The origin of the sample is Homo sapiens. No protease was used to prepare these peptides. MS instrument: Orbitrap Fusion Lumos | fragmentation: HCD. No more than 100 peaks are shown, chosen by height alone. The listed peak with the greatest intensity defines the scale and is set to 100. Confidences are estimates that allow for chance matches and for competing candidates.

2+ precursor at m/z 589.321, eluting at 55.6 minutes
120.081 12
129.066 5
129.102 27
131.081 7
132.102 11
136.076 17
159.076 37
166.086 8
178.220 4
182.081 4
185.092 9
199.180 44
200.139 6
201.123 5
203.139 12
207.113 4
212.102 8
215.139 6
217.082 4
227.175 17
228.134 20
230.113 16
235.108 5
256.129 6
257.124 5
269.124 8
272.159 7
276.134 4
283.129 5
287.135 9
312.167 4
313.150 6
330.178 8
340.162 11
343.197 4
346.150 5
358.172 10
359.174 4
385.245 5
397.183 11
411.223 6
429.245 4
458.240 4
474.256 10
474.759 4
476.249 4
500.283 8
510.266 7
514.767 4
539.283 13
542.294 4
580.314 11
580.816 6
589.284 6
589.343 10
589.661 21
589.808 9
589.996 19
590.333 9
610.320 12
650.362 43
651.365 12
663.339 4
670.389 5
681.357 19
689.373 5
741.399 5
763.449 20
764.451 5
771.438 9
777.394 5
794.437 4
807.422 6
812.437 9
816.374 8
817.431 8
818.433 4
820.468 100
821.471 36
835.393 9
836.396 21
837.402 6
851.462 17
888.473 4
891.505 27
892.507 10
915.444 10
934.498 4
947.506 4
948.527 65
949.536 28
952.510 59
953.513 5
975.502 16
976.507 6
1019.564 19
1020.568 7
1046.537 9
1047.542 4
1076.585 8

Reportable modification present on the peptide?
No, there is none to report.

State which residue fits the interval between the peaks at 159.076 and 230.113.
Gap: 71.037 | Match: alanine (A) | Residue mass: 71.037

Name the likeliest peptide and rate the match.
TGAGAGLGRAYAL - almost certain

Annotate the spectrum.
129.066 is internal-GA, 131.081 is a2, 132.102 is y1, 136.076 is imm Y, 159.076 is b2, 203.139 is y2, 207.113 is internal-AY-CO, 212.102 is b3-H2O, 228.134 is internal-GLG, 230.113 is b3, 235.108 is internal-AY, 257.124 is internal-GAGA, 269.124 is b4-H2O, 287.135 is b4, 330.178 is a5, 340.162 is b5-H2O, 358.172 is b5, 359.174 is b5 iso1, 397.183 is b6-H2O, 510.266 is b7-H2O, 514.767 is b12-H2O²⁺, 580.314 is prec-H2O²⁺, 580.816 is prec-H2O²⁺ iso1, 650.362 is y6, 651.365 is y6 iso1, 741.399 is b9, 763.449 is y7, 764.451 is y7 iso1, 812.437 is b10, 820.468 is y8, 821.471 is y8 iso1, 891.505 is y9, 892.507 is y9 iso1, 947.506 is a11, 948.527 is y10, 949.536 is y10 iso1, 975.502 is b11, 976.507 is b11 iso1, 1019.564 is y11, 1020.568 is y11 iso1, 1046.537 is b12, 1047.542 is b12 iso1, 1076.585 is y12

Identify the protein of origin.
Peroxisomal multifunctional enzyme type 2 (HSD17B4, P51659), residues 15 to 27.

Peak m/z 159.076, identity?
Assignment for m/z 159.076: b2, i.e. the first 2 residues (TG), charge 1+.